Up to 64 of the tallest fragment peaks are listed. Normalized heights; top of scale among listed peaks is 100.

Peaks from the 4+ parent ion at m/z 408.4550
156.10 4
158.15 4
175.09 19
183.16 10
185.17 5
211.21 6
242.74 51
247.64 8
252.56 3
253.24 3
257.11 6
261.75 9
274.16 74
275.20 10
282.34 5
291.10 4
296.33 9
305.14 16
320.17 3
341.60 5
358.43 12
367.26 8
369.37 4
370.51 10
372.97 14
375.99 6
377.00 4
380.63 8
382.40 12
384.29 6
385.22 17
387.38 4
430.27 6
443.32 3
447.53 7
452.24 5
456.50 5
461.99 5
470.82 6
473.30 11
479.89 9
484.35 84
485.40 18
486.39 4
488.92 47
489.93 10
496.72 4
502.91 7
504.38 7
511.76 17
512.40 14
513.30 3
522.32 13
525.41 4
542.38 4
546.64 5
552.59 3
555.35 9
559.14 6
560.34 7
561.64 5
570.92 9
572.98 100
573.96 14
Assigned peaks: 175.09 (y1 +R), 274.16 (y2 +V), 473.30 (y4 +AQ), 560.34 (y5 +S), 511.76 (y9²⁺), 555.35 (y10²⁺ +S), 385.22 (b3 +LRD), 522.32 (b4 +H), 261.75 (b4²⁺), 305.14 (b5²⁺ +S), 479.89 (b8²⁺ +PD[+37.9469]V), 570.92 (b10-H2O²⁺)
Ranked matches:
  LRDHSPDVLSAQVR, carrying a calcium ion in place of two protons (+37.947 Da) at an undetermined site (90%)
Precursor neutral mass: 1629.791 Da

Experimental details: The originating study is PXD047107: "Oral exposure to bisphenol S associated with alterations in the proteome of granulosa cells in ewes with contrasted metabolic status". Organism(s): Ovis aries. The sample: strain: Ile-de-France; material: granulosa cells from preovulatory follicles; fraction: gel band 1. Proteins were proteolysed with trypsin. MS used: LTQ Orbitrap Velos. Fragment tolerance: 0.5 m/z.